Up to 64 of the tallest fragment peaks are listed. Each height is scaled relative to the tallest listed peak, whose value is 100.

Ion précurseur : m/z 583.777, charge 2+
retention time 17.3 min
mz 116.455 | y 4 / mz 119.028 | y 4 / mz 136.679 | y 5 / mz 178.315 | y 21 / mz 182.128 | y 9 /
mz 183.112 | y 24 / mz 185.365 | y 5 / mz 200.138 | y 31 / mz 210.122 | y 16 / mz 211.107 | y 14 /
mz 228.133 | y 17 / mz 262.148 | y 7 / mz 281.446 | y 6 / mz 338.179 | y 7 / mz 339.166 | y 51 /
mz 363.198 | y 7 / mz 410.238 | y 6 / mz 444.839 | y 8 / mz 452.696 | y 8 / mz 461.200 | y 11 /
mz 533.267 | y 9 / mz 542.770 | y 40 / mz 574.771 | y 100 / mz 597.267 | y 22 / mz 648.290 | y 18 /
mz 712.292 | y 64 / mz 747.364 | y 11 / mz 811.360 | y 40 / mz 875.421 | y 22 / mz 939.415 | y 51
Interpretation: QVQVDSM[+15.9949]TSR, 99%
Mods: oxidation on M7 | Elemental formula: C45H79N15O19S | Monoisotopic mass: 1165.5397 Da | Share of listed intensity explained: 76% | Backbone bonds with an ion: 6 of 9 | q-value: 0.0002 | Residues whose order the peaks leave open: Q1-V2, S6-M7, S9-R10
Annotated peaks:
mz 116.455 | y 4 | ann n/a / mz 119.028 | y 4 | ann n/a / mz 136.679 | y 5 | ann n/a / mz 178.315 | y 21 | ann n/a / mz 182.128 | y 9 | ann n/a /
mz 183.112 | y 24 | ann n/a / mz 185.365 | y 5 | ann n/a / mz 200.138 | y 31 | ann a(2) / mz 210.122 | y 16 | ann b(2)-H2O / mz 211.107 | y 14 | ann b(2)-NH3 /
mz 228.133 | y 17 | ann b(2) / mz 262.148 | y 7 | ann y(2) / mz 281.446 | y 6 | ann n/a / mz 338.179 | y 7 | ann b(3)-H2O / mz 339.166 | y 51 | ann b(3)-NH3 /
mz 363.198 | y 7 | ann y(3) / mz 410.238 | y 6 | ann n/a / mz 444.839 | y 8 | ann n/a / mz 452.696 | y 8 | ann n/a / mz 461.200 | y 11 | ann n/a /
mz 533.267 | y 9 | ann y(5)-CH4SO / mz 542.770 | y 40 | ann n/a / mz 574.771 | y 100 | ann precursor-H2O 2+ / mz 597.267 | y 22 | ann y(5) / mz 648.290 | y 18 | ann y(6)-CH4SO /
mz 712.292 | y 64 | ann y(6) / mz 747.364 | y 11 | ann y(7)-CH4SO / mz 811.360 | y 40 | ann y(7) / mz 875.421 | y 22 | ann y(8)-CH4SO / mz 939.415 | y 51 | ann y(8)

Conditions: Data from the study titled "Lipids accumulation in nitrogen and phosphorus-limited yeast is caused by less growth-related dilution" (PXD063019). Organisms in this study: Yarrowia lipolytica and Rhodotorula toruloides. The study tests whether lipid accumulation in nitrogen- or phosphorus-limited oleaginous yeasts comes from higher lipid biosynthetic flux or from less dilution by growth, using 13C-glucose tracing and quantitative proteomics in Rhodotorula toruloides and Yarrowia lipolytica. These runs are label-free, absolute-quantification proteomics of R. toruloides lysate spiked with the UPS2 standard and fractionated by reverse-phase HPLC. Sample conditions: strain: IFO0880; material: cells; method: label-free data-dependent acquisition, Orbitrap Fusion Lumos. Enzyme: trypsin. These are HCD spectra.